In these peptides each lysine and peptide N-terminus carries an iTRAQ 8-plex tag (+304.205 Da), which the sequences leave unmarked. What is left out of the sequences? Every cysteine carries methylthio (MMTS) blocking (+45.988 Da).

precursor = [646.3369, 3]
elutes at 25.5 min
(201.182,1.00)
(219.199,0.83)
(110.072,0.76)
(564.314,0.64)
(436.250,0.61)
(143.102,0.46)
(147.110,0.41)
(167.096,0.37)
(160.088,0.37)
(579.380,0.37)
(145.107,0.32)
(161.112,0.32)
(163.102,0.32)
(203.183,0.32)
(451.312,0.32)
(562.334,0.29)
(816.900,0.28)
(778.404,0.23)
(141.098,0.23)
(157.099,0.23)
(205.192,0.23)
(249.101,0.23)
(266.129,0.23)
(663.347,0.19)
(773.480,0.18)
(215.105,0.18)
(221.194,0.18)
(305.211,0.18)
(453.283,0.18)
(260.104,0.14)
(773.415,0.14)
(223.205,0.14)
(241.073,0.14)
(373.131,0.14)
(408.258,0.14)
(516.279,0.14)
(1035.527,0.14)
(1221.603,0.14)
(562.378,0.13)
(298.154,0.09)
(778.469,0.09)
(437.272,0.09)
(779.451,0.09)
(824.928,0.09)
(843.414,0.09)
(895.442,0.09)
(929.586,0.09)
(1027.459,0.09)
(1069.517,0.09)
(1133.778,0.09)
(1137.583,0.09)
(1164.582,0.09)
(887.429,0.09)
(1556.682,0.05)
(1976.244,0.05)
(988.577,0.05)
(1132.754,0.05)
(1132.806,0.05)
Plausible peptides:
1. MQVDQEEGHQK 0.99
Modified residues: only the fixed ones
Elemental formula: C67[13C]14H133N23[15N]2O27S
Monoisotopic mass: 1935.9934 Da
Precursor error: -2.3 ppm
Bonds covered: 7 of 10
Protein match: Heat shock 70 kDa protein 4L (HSPA4L, O95757)
Residues: 529-539
Protein's organism: Homo sapiens
Neutral mass: 1935.989 Da
Order not fixed by the main ion series: V3-D4, E7-H9
Fragment matches: 110.072 H immonium | 564.314 b2 | 436.250 b1 | 579.380 y2 | 451.312 y1 | 778.404 b4 | 408.258 a1 | 516.279 y6²⁺ | 1035.527 b6

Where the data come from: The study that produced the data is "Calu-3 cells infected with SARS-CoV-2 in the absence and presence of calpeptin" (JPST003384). The sample derives from Homo sapiens. Protein cleavage by trypsin. The peptides were measured on TripleTOF 5600.